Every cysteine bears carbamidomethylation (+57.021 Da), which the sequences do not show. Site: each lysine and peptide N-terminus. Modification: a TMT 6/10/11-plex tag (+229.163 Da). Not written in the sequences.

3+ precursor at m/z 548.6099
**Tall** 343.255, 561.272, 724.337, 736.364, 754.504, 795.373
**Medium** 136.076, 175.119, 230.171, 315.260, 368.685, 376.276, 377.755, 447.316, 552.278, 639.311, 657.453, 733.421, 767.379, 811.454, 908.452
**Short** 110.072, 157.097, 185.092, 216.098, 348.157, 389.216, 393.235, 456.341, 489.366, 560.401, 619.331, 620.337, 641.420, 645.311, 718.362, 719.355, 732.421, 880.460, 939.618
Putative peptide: SEDYALPSYVDR
Confidence: high
Precursor mass error: +2.3 ppm; Share of listed intensity explained: 61%; Bond coverage: 8 of 11; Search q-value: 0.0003; Protein: Cytochrome c oxidase subunit 4 isoform 1, mitochondrial (Cox4i1, P10888); Order not shown by the fragments: S1-D3, V10-D11
Fragment annotation:
136.076 Imm-Y
157.097 int PS-CO
175.119 y1
185.092 int PS
230.171 intact tag
348.157 int PSY
368.685 y6++
389.216 y3
552.278 y4
561.272 b3
639.311 y5
724.337 b4
736.364 y6
767.379 a5
795.373 b5
880.460 a6
908.452 b6

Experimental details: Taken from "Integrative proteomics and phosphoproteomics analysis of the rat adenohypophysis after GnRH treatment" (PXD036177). The sample originates from Rattus norvegicus. The peptides result from digestion with trypsin. Instrument: Q Exactive HF, HCD.